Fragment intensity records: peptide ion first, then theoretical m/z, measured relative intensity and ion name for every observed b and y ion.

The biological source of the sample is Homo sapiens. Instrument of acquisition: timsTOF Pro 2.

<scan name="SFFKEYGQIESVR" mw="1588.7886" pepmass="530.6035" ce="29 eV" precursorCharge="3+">
<MZ>361.219 490.262 603.346 604.817 615.295 639.314 678.351 731.405 751.886 788.426 859.398 951.489 987.457 1080.532 1208.627</MZ>
<intensity>757 999 427 107 407 242 330 97 466 844 107 359 233 204 271</intensity>
<ann>"y3" "y4" "y5" "y10²⁺" "b10²⁺" "b5" "y11²⁺" "y6" "y12²⁺" "y7" "b7" "y8" "b8" "y9" "y10"</ann>
</scan>

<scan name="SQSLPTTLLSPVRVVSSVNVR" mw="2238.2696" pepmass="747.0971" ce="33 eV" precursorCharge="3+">
<MZ>216.098 303.130 416.214 513.267 606.365 614.314 649.881 661.363 706.423 760.431 762.965 813.489 828.446 859.500 864.012 912.539 969.081 1012.597</MZ>
<intensity>257 303 87 38 144 38 178 208 148 166 91 125 38 121 98 999 583 182</intensity>
<ann>"b2" "b3" "b4" "b5" "y11²⁺" "b6" "y12²⁺" "y6" "y13²⁺" "y7" "y14²⁺" "y15²⁺" "b8" "y8" "y16²⁺" "y17²⁺" "y18²⁺" "y19²⁺"</ann>
</scan>

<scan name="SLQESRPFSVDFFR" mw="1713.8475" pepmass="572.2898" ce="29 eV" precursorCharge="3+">
<MZ>322.187 469.256 473.243 584.283 629.322 683.351 693.844 701.358 757.873 770.383 814.415 917.452 1014.504</MZ>
<intensity>200 209 374 313 999 261 417 217 365 426 313 235 96</intensity>
<ann>"y2" "y3" "b8²⁺" "y4" "y10²⁺" "y5" "y11²⁺" "b6" "y12²⁺" "y6" "y13²⁺" "y7" "y8"</ann>
</scan>

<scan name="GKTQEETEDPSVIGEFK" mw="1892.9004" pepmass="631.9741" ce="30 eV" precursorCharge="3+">
<MZ>294.181 297.168 337.161 415.230 438.745 452.206 480.245 509.720 544.273 558.246 593.329 673.315 692.398 774.363 779.430 804.375 876.483 903.405 1018.432 1202.517 1301.586</MZ>
<intensity>647 380 338 802 732 943 577 844 324 464 999 746 633 408 577 141 492 394 563 169 352</intensity>
<ann>"y2" "y5²⁺" "b6²⁺" "b4" "y8²⁺" "b8²⁺" "y4" "b9²⁺" "b5" "b10²⁺" "y5" "b6" "y6" "b7" "y7" "y14²⁺" "y8" "b8" "b9" "b11" "b12"</ann>
</scan>

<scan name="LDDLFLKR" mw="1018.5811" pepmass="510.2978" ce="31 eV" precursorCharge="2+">
<MZ>303.214 344.145 416.298 457.229 563.366 604.298 676.450 791.477 906.504</MZ>
<intensity>144 600 144 58 999 74 579 654 319</intensity>
<ann>"y2" "b3" "y3" "b4" "y4" "b5" "y5" "y6" "y7"</ann>
</scan>

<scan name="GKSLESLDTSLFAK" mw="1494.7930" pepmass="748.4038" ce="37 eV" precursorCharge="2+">
<MZ>273.156 365.218 386.240 478.302 515.282 565.334 666.382 715.398 781.409 830.425 894.493 981.525 1018.505 1110.568 1223.652 1278.658 1310.684 1349.695</MZ>
<intensity>999 280 317 500 292 621 500 292 609 268 134 597 292 524 353 134 877 439</intensity>
<ann>"b3" "y3" "b4" "y4" "b5" "y5" "y6" "b7" "y7" "b8" "y8" "y9" "b10" "y10" "y11" "b12" "y12" "b13"</ann>
</scan>

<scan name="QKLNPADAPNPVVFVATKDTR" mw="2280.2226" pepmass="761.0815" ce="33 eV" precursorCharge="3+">
<MZ>276.167 346.190 370.245 391.194 395.725 469.259 484.288 518.793 519.289 525.272 568.327 616.854 620.336 623.333 652.378 672.867 673.875 691.373 722.401 746.401 757.920 767.405 790.442 815.433 838.442 850.952 899.478 937.510 956.500 1003.539 1013.042 1036.579 1135.647 1232.700 1245.659 1344.727 1443.795</MZ>
<intensity>868 552 657 999 802 526 802 907 907 381 565 276 526 315 460 315 473 131 644 500 145 381 408 697 579 315 723 513 670 315 592 158 131 145 565 158 828</intensity>
<ann>"y2" "y6²⁺" "b3" "y3" "y7²⁺" "y8²⁺" "b4" "y9²⁺" "y4" "b10²⁺" "y10²⁺" "y11²⁺" "y5" "b12²⁺" "b6" "b13²⁺" "y12²⁺" "y6" "y13²⁺" "b14²⁺" "y14²⁺" "b7" "y7" "y15²⁺" "b8" "y16²⁺" "y17²⁺" "y8" "y18²⁺" "b19²⁺" "y19²⁺" "y9" "y10" "y11" "b12" "b13" "y13"</ann>
</scan>

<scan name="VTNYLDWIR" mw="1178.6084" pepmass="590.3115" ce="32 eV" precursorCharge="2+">
<MZ>201.123 474.282 589.309 702.393 979.500 1080.547</MZ>
<intensity>999 111 289 278 122 133</intensity>
<ann>"b2" "y3" "y4" "y5" "y7" "y8"</ann>
</scan>